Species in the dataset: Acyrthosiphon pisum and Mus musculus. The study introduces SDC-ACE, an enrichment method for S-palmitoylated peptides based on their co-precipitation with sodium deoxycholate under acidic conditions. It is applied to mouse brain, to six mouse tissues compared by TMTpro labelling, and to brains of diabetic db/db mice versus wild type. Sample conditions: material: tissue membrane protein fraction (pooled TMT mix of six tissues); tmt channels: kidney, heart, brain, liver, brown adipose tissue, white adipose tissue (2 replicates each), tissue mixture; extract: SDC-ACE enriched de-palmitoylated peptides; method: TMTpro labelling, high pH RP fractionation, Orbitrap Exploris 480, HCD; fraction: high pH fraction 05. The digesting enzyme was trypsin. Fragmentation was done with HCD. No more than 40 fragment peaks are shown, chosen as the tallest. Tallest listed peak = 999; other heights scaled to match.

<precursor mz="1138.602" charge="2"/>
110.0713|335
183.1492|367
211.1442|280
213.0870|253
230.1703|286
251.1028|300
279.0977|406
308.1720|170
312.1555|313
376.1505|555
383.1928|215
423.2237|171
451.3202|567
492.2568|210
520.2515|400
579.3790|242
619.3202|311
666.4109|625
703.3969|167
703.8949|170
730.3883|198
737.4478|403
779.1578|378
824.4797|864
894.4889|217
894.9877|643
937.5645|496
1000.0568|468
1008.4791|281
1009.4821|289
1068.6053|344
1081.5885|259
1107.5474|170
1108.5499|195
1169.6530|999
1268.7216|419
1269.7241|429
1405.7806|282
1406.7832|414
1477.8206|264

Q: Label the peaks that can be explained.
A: [(110.0713, "H immonium"), (183.1492, "PL-CO internal"), (211.1442, "PL internal"), (213.0870, "PD internal"), (251.1028, "a2"), (279.0977, "b2"), (308.1720, "VAH internal"), (312.1555, "PDV internal"), (376.1505, "b3"), (383.1928, "PDVA internal"), (423.2237, "PLPD internal"), (451.3202, "y1"), (520.2515, "PDVAH internal"), (579.3790, "y2"), (619.3202, "PDVAHV internal"), (666.4109, "y3"), (703.3969, "y10^2"), (703.8949, "y10^2+i"), (737.4478, "y4"), (824.4797, "y5"), (894.4889, "y14^2"), (937.5645, "y6"), (1008.4791, "b9"), (1009.4821, "b9+i"), (1068.6053, "y7"), (1107.5474, "b10"), (1108.5499, "b10+i"), (1169.6530, "y8"), (1268.7216, "y9"), (1269.7241, "y9+i"), (1405.7806, "y10"), (1406.7832, "y10+i")]

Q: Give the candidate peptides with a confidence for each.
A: {"DYPLPDVAHVTMLSASQK[TMTpro]": "confident, 99%"}

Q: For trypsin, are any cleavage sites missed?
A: There are none.

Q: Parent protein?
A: Cytochrome c oxidase subunit 4 isoform 1, mitochondrial (Cox4i1, P19783, Mus musculus), residues 43 to 60.

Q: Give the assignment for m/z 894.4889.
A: m/z 894.4889, ion y14^2, the last 14 residues (PDVAHVTMLSASQK), charge 2+.